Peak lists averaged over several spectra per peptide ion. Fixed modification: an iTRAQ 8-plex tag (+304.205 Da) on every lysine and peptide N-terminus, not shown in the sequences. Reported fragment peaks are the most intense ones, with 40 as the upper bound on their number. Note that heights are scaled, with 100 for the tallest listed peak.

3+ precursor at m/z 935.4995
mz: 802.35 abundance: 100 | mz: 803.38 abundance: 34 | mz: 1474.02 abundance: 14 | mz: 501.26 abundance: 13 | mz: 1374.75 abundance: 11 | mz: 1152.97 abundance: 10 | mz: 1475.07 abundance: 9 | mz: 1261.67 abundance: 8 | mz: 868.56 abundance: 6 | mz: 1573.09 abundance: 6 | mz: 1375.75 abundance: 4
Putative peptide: VLNM(ox)VDGVLLVVDSVEGPM(ox)PQTR [probable]
Modifications: oxidation on M4 and oxidation on M19
Protein: Putative elongation factor TypA-like SVR3, chloroplastic (SVR3, F4K410)
Position in protein: 165-187
Organism: Arabidopsis thaliana
Residues the ladder does not order: V1-L9, D13-E16, G17-M19, P20-R23
Labelled peaks: 501.26 is y4; 802.35 is y7; 1261.67 is b9; 1374.75 is b10; 1474.02 is b11; 1573.09 is b12; 1152.97 is b19++; 803.38 is y7 13C; 1375.75 is b10 13C; 1475.07 is b11 13C

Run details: Species: Arabidopsis thaliana. Spectra were acquired by CID fragmentation. MS2 resolution: low (0.5 m/z tolerance).